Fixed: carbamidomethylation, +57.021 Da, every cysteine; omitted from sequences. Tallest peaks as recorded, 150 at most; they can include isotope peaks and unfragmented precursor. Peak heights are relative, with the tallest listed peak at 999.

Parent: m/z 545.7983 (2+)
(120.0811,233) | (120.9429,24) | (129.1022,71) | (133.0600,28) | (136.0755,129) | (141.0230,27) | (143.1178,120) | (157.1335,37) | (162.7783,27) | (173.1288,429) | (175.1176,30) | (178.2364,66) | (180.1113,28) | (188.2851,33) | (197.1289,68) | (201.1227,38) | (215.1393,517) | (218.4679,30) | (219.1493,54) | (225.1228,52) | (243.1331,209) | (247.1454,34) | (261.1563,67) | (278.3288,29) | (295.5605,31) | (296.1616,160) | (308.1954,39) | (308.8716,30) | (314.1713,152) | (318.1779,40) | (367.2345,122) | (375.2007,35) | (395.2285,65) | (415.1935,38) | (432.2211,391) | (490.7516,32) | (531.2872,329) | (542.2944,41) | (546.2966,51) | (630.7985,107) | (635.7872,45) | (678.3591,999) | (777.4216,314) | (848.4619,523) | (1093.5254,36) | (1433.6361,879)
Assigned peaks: 678.3591 y6 | 848.4619 y8 | 215.1393 a2 | 432.2211 y4 | 531.2872 y5 | 777.4216 y7 | 120.0811 Imm-F | 243.1331 b2 | 296.1616 b3-H2O | 314.1713 b3 | 129.1022 y1-H2O | 261.1563 y2 | 395.2285 b4-H2O | 219.1493 int VF-CO | 225.1228 b2-H2O | 542.2944 b5-H2O | 415.1935 y4-NH3 | 375.2007 y3 | 247.1454 int VF
Peptide candidates:
* ELAVFVGNNK - 99%
PTMs: none
Elemental formula: C49H79N13O15
Monoisotopic mass: 1089.5819 Da
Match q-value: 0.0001
Species: Trichoplusia ni
Observed mass: 1089.582 Da
Residues the ladder does not order: E1-L2, N9-K10

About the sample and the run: Species in the dataset: Spodoptera frugiperda and Trichoplusia ni. Proteins were digested with trypsin. These are deconvoluted peaks, so an ion of higher charge, the precursor included, can appear at its 1+ m/z.